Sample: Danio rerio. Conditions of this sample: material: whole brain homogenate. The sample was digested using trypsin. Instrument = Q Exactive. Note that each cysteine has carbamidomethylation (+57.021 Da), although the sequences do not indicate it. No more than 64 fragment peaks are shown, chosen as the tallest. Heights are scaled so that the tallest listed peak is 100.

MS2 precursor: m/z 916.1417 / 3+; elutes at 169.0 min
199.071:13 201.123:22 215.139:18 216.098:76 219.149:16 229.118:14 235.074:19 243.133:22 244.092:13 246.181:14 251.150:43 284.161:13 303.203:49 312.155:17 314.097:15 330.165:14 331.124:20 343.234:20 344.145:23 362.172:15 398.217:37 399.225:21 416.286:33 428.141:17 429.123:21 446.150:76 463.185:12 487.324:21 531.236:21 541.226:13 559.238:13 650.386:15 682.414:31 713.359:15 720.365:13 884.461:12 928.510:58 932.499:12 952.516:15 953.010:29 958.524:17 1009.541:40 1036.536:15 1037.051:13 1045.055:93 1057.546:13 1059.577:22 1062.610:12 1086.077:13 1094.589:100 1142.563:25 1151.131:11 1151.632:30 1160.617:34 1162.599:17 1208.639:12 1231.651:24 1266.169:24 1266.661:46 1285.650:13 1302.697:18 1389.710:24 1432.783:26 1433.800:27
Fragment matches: y(2) 246.18; y(3) 303.20; y(4) 416.29; y(5) 487.32; y(6) 650.39; y(10) 1062.61; y(17)^2 952.52; y(18)^2 1009.54; y(19)^2 1045.06; y(20)^2 1094.59; y(21)^2 1151.13; y(22)^2 1208.64; y(23)^2 1266.17; b(2) 216.10; b(3) 331.12; b(4) 446.15; b(5) 559.24; y(19)-NH3^2 1036.54; y(20)-NH3^2 1086.08; b(2)-NH3 199.07; b(3)-NH3 314.10; b(4)-H2O 428.14; b(4)-NH3 429.12; b(5)-H2O 541.23; internal-DI-CO 201.12; internal-IE-CO 215.14; internal-DI 229.12; internal-IE 243.13; internal-QD 244.09; internal-DDI 344.15; internal-DIVA 399.23; y(17)^2 isotope 953.01; y(21)^2 isotope 1151.63; y(23)^2 isotope 1266.66
Suggested sequence: SQDDIVANSQNLRDQGIELYAIGVK (secure, 99%)
Mods: none | Monoisotopic mass: 2745.3933 Da | Share of listed intensity explained: 60% | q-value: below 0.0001 | From protein: Collagen alpha-1(XII) chain (col12a1a, A0AB32TBL0) | Position in protein: 1309-1333 | Observed mass: 2745.403 Da | Order not shown by the fragments: S1-Q2, S9-Q15, G16-L19, V24-K25